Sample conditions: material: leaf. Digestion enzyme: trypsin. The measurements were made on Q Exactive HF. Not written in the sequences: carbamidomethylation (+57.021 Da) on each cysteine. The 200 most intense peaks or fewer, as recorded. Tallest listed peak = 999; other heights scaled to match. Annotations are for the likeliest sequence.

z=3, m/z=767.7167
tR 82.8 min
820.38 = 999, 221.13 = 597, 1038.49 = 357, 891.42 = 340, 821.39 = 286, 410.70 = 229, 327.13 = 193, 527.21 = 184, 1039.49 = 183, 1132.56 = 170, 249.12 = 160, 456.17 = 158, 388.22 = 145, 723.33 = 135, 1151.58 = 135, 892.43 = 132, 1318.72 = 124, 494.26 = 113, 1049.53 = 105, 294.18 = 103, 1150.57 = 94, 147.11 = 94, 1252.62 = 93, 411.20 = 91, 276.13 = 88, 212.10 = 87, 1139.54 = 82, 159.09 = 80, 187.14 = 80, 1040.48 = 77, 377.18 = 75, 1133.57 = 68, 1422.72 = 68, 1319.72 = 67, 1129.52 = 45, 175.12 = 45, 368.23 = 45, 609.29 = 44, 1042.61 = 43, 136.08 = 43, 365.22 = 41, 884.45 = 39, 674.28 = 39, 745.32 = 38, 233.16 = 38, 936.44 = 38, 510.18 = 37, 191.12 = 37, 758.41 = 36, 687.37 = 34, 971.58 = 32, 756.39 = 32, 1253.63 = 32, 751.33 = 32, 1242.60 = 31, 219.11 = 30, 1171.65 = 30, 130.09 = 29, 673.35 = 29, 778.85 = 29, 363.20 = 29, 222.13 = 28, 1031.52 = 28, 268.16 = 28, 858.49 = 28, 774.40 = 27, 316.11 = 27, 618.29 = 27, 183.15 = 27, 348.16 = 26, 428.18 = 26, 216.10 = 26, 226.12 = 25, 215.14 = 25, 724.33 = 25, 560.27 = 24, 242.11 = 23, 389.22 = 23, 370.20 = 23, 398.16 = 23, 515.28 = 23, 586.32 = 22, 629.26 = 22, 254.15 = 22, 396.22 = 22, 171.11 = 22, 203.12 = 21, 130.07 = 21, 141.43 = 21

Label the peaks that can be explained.
130.09 (y1-17), 147.11 (y1), 171.11 (GL internal), 187.14 (LT-28 internal), 191.12 (FA-28 internal), 212.10 (PN internal), 215.14 (LT internal), 216.10 (QS internal), 219.11 (FA internal), 221.13 (a2), 222.13 (a2 iso1), 249.12 (b2), 276.13 (FQ internal), 294.18 (y2), 316.11 (DEA internal), 327.13 (PND internal), 348.16 (EAF internal), 365.22 (y3), 377.18 (b3), 398.16 (APND internal), 410.70 (y7^2), 411.20 (y7^2 iso1), 456.17 (PNDE internal), 494.26 (y4), 527.21 (PNDEA internal), 609.29 (y5), 618.29 (b6-18), 674.28 (PNDEAF internal), 723.33 (y6), 724.33 (y6 iso1), 751.33 (b7), 820.38 (y7), 821.39 (y7 iso1), 891.42 (y8), 892.43 (y8 iso1), 936.44 (b9), 1031.52 (b10-18), 1038.49 (y9), 1039.49 (y9 iso1), 1049.53 (b10), 1132.56 (b11-18), 1133.57 (b11-18 iso1), 1150.57 (b11), 1151.58 (y10), 1252.62 (y11), 1253.63 (y11 iso1), 1422.72 (y13)

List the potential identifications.
TFQSTADKGLTIFAPNDEAFK
Match confidence: 0.99